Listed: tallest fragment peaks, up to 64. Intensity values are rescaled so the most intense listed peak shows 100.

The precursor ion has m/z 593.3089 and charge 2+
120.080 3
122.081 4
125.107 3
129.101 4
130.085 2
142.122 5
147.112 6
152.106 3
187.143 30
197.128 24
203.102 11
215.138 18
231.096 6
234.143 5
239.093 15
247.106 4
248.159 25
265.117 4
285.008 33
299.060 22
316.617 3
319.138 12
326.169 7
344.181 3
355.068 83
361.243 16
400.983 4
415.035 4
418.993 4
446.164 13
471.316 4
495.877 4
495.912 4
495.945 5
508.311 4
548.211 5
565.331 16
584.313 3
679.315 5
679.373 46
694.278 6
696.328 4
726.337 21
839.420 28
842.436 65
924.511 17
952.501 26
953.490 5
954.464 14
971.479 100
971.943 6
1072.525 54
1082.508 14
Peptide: LTEYNGFITK
Confidence: almost certain, 99%
Elemental formula: C55H84N12O17 | Calculated monoisotopic mass: 1184.6077 Da | Precursor error: -3.8 ppm | Bond coverage: 9 of 9 | Neutral mass: 1184.603 Da | Stretches of unproven order: none
Fragment matches:
120.08 → imm(F)
129.10 → y1-H2O
130.09 → y1-NH3
147.11 → y1
187.14 → a2
197.13 → b2-H2O
203.10 → int(TE-CO)
215.14 → b2
231.10 → int(TE)
248.16 → y2
319.14 → int(NGF)
326.17 → b3-H2O
344.18 → b3
361.24 → y3
508.31 → y4
565.33 → y5
679.37 → y6
842.44 → y7
971.48 → y8
1072.53 → y9

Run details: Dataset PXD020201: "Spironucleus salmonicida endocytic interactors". Source species: Spironucleus salmonicida. Sample conditions: extract: native anti-HA co-immunoprecipitation eluate. The peptides come from proteins digested with trypsin. The instrument used was Orbitrap Fusion Lumos.